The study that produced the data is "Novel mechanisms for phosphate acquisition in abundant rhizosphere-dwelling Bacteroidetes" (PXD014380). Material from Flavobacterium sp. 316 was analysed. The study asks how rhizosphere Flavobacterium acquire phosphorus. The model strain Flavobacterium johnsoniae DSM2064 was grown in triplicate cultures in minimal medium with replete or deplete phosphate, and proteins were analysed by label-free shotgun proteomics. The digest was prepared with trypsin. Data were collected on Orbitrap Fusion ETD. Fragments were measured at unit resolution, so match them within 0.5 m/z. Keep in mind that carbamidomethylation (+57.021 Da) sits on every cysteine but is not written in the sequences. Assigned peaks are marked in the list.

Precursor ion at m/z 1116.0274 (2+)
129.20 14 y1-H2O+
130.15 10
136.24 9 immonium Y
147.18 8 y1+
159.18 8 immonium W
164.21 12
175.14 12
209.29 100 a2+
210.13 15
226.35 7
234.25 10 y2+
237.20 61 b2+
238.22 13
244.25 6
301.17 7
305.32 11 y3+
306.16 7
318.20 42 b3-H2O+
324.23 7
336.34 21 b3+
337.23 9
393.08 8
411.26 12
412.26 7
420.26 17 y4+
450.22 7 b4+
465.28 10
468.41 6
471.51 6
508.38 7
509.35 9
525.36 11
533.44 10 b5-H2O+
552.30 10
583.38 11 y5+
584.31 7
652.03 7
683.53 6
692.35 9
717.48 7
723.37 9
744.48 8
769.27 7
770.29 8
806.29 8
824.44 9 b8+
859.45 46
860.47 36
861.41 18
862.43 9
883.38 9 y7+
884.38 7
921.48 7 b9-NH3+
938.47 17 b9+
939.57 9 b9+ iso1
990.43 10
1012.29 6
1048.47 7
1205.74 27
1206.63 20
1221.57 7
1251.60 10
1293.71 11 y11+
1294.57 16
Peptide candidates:
1) HVVNTTTANPGQQNWYDASK (prob. 0.99)
Elemental formula: C96H143N29O33 | Calculated monoisotopic mass: 2230.0403 Da | Precursor mass error: -0.0 ppm | Share of listed intensity explained: 44% | Order not shown by the fragments: H1-V2, T5-A8, P10-Q13, N14-W15